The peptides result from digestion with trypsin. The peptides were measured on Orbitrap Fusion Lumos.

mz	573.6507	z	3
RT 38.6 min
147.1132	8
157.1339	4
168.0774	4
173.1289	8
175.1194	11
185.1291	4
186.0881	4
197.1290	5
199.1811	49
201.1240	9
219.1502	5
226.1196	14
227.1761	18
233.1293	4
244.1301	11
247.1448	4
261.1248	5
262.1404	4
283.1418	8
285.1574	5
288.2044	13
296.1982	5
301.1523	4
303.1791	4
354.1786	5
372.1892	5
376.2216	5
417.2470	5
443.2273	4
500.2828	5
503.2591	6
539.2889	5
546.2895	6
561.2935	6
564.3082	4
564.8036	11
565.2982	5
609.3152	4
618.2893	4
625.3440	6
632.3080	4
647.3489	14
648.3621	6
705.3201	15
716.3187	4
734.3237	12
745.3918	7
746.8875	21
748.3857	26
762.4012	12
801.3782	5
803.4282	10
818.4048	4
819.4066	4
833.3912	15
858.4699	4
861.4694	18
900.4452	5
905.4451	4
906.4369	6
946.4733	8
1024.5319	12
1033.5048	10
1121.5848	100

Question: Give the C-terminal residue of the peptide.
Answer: Arginine (R).

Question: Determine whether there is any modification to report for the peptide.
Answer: No, none.

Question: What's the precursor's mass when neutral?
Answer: The expression (m/z − 1.00728) × 3 evaluates to 1717.930 Da.

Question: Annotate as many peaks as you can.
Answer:
175.12,y_1+ +R
288.20,y_2+ +L
417.25,y_3+ +E
546.29,y_4+ +E
748.39,y_6+ +TT
861.47,y_7+ +I
1024.53,y_8+ +Y
1121.58,y_9+ +P
561.29,y_9++
625.34,y_10++ +K
746.89,y_13++ +AGD
803.43,y_14++ +L
227.18,b_2+ +IL
858.47,b_8+
199.18,a_2+
157.13,int. LA-CO
185.13,int. LA
233.13,int. PY-CO
244.13,int. DK
261.12,int. PY
301.15,int. GDK
372.19,int. AGDK

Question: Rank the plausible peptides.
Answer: ILAGDKPYITTEELR, 0.99
Probably mixed in: QISNLQQSISDAEQR (3+, m/z 572.96): y_2+ 303.18, b_4+ 443.23, y_4+ 503.26, y_5+ 618.29, y_6+ 705.32, y_7+ 818.40